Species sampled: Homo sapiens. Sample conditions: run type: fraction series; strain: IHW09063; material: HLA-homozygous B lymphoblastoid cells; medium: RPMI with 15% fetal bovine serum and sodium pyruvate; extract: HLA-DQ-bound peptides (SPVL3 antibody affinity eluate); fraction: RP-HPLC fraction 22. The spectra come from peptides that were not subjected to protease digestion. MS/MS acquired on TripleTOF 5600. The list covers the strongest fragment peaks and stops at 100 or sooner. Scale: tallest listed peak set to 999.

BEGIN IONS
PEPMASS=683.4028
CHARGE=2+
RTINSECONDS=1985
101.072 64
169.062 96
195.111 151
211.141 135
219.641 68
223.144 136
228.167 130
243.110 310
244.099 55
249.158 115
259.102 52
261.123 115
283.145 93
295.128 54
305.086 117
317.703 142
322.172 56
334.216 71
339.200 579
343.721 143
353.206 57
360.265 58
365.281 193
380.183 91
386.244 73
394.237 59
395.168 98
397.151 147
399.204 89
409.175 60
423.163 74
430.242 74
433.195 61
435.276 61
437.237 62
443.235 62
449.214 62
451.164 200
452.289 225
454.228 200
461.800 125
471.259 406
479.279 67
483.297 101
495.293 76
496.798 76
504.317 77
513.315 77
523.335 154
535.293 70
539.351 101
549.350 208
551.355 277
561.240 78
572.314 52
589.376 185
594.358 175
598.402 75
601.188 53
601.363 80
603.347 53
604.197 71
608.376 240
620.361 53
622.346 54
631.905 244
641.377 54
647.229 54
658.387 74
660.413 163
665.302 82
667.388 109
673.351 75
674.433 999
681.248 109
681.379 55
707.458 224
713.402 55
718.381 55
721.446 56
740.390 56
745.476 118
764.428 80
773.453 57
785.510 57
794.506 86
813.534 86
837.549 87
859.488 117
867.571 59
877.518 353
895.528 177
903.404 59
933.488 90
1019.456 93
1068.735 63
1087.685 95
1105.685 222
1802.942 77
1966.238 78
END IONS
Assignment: LPQLVGVSTPLQGG (probable)
Modified residues: none
Precursor error: +18.1 ppm
Cleavages seen: 9 of 13
Measured neutral mass: 1364.791 Da
Fragment assignments:
  101.072 Q immonium
  211.141 b2
  243.110 y3-18
  244.099 y3-17
  261.123 y3
  322.172 b3-17
  339.200 b3
  435.276 b4-17
  452.289 b4
  454.228 y5-17
  471.259 y5
  495.293 int. PQLVG
  551.355 b5
  572.314 y6
  594.358 int. PQLVGV
  608.376 b6
  707.458 b7
  740.390 y8-18
  794.506 b8
  877.518 b9-18
  895.528 b9
  1087.685 b11-18
  1105.685 b11